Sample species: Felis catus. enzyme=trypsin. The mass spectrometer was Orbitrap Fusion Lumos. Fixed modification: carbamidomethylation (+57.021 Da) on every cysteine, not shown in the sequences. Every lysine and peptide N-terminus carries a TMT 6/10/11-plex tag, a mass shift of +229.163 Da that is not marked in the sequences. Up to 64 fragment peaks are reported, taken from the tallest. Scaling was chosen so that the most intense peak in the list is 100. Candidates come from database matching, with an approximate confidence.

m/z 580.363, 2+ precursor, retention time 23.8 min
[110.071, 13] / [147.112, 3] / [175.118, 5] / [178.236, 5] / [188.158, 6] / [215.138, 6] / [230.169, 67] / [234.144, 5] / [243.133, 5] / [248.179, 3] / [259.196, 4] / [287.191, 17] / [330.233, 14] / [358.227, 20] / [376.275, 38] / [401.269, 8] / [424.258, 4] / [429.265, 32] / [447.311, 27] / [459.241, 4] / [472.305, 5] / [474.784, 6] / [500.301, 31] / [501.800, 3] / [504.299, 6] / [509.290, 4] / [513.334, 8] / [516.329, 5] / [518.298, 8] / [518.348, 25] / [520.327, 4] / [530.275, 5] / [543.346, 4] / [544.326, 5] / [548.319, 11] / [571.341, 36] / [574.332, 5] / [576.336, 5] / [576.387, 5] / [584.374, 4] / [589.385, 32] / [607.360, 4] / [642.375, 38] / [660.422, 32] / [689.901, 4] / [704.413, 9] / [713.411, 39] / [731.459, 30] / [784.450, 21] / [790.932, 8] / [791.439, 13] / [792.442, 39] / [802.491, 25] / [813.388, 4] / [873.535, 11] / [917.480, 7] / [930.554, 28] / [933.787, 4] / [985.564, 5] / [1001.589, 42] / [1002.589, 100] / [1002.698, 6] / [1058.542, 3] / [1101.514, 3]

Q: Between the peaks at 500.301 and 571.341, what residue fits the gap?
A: Delta = 71.040; match: alanine (A) (residue mass 71.037).

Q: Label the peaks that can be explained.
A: 230.169 (cleaved tag) | 259.196 (a1+) | 287.191 (b1+) | 330.233 (a2+) | 358.227 (b2+) | 376.275 (y1+) | 401.269 (a3+) | 429.265 (b3+) | 447.311 (y2+) | 472.305 (a4+) | 500.301 (b4+) | 518.348 (y3+) | 543.346 (a5+) | 571.341 (b5+) | 589.385 (y4+) | 642.375 (b6+) | 660.422 (y5+) | 713.411 (b7+) | 731.459 (y6+) | 784.450 (b8+) | 802.491 (y7+) | 873.535 (y8+)

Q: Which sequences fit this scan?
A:
* GAAAAAAAK: 99%

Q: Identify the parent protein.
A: Large ribosomal subunit protein eL14 (A0ABI7WMV8), residues 252 to 260 (not unique: other genes encoding it, 1).

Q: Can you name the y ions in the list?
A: y1, y2, y3, y4, y5, y6, y7 and y8.

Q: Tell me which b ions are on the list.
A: b1, b2, b3, b4, b5, b6, b7 and b8.